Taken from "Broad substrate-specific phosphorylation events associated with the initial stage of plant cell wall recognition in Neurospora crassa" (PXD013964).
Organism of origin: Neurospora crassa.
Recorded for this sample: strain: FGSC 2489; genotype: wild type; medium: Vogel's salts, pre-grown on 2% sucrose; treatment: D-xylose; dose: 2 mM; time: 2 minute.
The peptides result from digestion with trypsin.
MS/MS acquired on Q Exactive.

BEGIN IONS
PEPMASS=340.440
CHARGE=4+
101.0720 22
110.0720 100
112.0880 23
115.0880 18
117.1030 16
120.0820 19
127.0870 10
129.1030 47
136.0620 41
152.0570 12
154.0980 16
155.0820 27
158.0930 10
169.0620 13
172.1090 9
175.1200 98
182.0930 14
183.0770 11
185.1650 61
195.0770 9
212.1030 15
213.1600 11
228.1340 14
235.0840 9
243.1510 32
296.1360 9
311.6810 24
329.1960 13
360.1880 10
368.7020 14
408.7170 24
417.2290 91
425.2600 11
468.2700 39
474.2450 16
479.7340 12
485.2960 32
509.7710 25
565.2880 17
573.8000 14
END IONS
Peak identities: 175.1200 = y1 +R; 485.2960 = y4 +PGR; 243.1510 = y4(2+); 311.6810 = y5(2+) +H; 368.7020 = y6(2+) +N; 417.2290 = y7(2+) +P; 474.2450 = y8(2+) +N; 509.7710 = y9(2+) +A; 573.8000 = y10(2+) +Q; 213.1600 = b2 +IV; 158.0930 = y1-NH3; 468.2700 = y4-NH3; 360.1880 = y6-NH3(2+); 408.7170 = y7-NH3(2+); 565.2880 = y10-NH3(2+); 185.1650 = a2; 127.0870 = internal PG-CO; 155.0820 = internal PG; 212.1030 = internal NP; 228.1340 = internal VQ; 101.0720 = imm Q; 110.0720 = imm H; 112.0880 = imm R-NH3
Plausible peptides:
1. IVQANPNHPGRR (99%)
Modifications: none
Elemental formula: C57H95N23O16
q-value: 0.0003
Species: Neurospora crassa
Neutral mass: 1357.731 Da
Order taken from the database: I1-V2, P9-R11